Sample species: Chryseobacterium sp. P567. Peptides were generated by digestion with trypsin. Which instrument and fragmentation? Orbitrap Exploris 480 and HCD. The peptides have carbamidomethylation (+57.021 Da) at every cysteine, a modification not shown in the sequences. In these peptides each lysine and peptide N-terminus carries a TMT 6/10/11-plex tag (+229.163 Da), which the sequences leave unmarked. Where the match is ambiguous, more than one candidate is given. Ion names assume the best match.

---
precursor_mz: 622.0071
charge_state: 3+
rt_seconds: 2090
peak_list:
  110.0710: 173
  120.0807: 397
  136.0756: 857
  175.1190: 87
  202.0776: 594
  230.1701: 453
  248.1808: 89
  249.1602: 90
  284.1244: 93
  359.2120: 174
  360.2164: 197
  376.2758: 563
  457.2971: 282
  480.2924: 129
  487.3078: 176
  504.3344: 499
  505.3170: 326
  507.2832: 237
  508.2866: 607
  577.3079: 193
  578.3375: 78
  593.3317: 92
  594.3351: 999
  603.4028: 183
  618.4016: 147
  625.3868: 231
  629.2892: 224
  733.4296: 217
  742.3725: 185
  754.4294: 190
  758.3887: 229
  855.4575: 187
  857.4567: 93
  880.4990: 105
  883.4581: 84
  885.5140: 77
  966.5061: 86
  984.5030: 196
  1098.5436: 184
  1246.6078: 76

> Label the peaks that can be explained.
y1 = 376.2758; y2 = 505.3170; y3 = 618.4016; y4 = 733.4296; y5 = 880.4990; b2 = 457.2971; b4 = 625.3868; b5 = 754.4294; b9 = 1246.6078; y2-H2O = 487.3078; b7-H2O = 966.5061; imm F = 120.0807; tag ion = 230.1701

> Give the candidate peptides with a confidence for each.
INPAEETFDIEK
Probability: 99%

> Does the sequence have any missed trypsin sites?
No site was missed.

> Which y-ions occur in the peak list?
y1, y2, y3, y4 and y5.